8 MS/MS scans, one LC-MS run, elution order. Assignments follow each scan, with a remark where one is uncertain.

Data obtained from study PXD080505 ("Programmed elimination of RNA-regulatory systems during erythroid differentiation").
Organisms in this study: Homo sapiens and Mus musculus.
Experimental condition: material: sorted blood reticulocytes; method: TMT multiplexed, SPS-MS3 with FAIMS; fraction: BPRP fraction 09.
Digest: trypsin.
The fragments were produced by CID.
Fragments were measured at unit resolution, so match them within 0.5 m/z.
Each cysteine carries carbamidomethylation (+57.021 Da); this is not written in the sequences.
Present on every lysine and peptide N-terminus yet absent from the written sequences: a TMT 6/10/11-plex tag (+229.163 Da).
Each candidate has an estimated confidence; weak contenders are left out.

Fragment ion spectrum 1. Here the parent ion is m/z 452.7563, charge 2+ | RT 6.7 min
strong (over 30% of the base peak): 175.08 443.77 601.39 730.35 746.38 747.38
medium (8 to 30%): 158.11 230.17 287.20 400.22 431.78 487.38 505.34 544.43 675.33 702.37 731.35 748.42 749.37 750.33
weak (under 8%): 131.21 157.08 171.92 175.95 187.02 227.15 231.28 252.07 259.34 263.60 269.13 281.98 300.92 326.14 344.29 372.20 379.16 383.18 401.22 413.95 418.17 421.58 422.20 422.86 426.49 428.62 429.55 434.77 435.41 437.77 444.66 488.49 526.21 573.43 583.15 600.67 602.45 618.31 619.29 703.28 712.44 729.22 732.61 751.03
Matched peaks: 175.08 [y1 +R], 418.17 [y4 +GGE], 505.34 [y5 +S], 618.31 [y6 +I], 287.20 [b1 +G], 487.38 [b3 +IS], 544.43 [b4 +G], 601.39 [b5 +G], 730.35 [b6 +E], 158.11 [y1-NH3], 712.44 [b6-H2O], 259.34 [a1], 372.20 [a2], 702.37 [a6], 400.22 [b2 or y4-H2O], 443.77 [prec-H2O²⁺], 488.49 [b3 M+1], 602.45 [b5 M+1], 731.35 [b6 M+1]
ID: GISGGER [90%]
PTMs: only the fixed ones; Precursor mass error: +0.4 ppm; Bonds covered: 6 of 6

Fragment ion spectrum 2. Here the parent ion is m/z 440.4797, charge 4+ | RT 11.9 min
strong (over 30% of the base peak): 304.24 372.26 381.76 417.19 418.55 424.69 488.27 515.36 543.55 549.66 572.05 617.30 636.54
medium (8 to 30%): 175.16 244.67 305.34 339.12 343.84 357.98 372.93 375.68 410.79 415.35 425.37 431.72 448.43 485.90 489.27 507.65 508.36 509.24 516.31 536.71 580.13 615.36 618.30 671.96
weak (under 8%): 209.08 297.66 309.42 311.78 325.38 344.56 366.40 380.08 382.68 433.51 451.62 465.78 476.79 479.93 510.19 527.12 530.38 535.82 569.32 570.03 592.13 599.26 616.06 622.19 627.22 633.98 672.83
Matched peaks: none
ID: not identified

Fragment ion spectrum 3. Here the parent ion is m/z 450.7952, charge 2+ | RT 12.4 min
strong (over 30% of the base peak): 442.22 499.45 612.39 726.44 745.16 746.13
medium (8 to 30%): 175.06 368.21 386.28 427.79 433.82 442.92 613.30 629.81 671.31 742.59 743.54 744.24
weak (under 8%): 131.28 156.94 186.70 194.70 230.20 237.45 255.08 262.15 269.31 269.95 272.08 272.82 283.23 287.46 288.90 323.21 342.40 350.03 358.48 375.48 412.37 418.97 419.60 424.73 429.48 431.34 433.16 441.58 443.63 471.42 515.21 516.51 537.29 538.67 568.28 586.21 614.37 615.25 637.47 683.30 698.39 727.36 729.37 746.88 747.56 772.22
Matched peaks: none
ID: not identified

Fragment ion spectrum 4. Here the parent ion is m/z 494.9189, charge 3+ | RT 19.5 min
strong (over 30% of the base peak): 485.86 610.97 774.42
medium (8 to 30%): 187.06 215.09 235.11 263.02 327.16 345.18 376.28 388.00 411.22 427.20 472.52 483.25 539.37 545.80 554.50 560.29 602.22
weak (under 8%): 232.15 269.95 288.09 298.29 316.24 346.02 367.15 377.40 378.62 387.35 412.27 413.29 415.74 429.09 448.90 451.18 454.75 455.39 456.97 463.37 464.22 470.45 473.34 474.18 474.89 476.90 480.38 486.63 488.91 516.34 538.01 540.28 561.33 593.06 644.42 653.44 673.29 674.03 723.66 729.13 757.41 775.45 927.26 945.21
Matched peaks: 376.28 [y1 +K], 539.37 [y2 +Y], 757.41 [y4 +MS], 472.52 [b6²⁺], 554.50 [b7²⁺ +Y]
ID: M[Oxidation]TM[Oxidation]TMSYK [25%] / M[Oxidation]TMTM[Oxidation]SYK [20%]

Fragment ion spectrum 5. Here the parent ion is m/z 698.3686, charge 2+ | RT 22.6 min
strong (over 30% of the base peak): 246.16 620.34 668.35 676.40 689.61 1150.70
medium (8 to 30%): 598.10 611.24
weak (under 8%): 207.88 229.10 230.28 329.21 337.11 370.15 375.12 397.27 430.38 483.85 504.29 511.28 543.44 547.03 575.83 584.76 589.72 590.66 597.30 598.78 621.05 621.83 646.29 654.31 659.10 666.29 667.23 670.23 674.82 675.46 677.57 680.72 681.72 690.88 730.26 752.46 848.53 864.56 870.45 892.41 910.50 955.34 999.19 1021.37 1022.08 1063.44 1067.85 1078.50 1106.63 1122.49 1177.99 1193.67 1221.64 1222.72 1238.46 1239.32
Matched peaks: none
ID: no confident match

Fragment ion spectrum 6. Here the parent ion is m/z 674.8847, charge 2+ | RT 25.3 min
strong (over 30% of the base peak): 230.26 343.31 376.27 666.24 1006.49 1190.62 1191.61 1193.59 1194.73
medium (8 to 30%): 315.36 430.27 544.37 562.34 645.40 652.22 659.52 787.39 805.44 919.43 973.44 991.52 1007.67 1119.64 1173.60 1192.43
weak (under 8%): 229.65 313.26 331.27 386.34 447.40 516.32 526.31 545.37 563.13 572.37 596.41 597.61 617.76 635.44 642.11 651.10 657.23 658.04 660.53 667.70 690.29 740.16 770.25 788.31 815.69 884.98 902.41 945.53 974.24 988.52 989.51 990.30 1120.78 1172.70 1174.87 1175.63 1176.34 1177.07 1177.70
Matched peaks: none
ID: none found

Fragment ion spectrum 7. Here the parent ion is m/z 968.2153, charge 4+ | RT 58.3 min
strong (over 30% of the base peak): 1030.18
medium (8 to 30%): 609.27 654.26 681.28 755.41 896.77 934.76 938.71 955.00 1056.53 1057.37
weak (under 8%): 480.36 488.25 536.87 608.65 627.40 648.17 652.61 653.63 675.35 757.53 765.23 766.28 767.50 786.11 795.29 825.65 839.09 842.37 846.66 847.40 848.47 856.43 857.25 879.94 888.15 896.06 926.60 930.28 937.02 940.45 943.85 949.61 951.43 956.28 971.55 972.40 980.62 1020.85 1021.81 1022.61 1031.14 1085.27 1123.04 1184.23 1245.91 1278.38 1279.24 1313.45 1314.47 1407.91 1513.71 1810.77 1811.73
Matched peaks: none
ID: not identified

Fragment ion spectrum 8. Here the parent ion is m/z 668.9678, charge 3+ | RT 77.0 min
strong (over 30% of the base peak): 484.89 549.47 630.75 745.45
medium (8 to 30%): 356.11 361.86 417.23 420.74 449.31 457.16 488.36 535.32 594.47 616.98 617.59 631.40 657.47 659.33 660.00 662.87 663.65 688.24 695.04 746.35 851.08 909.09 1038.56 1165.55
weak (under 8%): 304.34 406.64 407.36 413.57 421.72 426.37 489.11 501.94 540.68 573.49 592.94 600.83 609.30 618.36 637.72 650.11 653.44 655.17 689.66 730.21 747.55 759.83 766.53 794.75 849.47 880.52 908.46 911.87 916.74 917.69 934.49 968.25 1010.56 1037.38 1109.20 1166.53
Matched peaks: none
ID: none found